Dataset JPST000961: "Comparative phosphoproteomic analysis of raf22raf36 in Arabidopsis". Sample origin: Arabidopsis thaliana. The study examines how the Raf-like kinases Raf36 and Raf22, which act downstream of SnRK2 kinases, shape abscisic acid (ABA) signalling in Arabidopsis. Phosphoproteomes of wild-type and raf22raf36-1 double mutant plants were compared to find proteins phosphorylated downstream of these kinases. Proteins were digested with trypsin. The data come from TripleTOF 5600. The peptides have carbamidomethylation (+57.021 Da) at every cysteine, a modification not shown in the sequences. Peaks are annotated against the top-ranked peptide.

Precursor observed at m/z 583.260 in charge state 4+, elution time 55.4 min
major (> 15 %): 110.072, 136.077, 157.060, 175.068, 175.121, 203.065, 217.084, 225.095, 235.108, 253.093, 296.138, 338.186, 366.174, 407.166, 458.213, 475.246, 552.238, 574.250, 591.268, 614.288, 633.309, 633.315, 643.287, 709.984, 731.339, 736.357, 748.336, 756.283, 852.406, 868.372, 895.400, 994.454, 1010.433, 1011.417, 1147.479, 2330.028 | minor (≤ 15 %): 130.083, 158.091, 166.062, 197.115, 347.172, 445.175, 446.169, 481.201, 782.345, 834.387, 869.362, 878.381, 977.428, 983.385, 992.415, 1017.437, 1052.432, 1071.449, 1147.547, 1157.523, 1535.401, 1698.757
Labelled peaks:
y1	175.12
y2	338.19
y3	475.25
y5	633.31
y6	748.34
y7	895.40
y8	1010.43
y9	1147.48
y9++	574.25
y12++	731.34
y14++	852.41
y15+++	614.29
y16+++	643.29
y18+++	709.98
b2	203.07
b7	756.28
b8	869.36
y1-NH3	158.09
y3-NH3	458.21
y7-NH3	878.38
y8-H2O	992.42
b10-H2O	1052.43
a2	175.07
int HD	253.09
int ASH	296.14
imm(H)	110.07
imm(Y)	136.08
Possible identities:
- SDEASHELNSLHDFDGTHYR (0.99)
Modifications: none
Formula: C98H140N30O37
Share of listed intensity explained: 57%
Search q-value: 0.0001
Measured neutral mass: 2329.011 Da
Order not shown by the fragments: S1-D2, E3-A4, N9-L11, G16-T17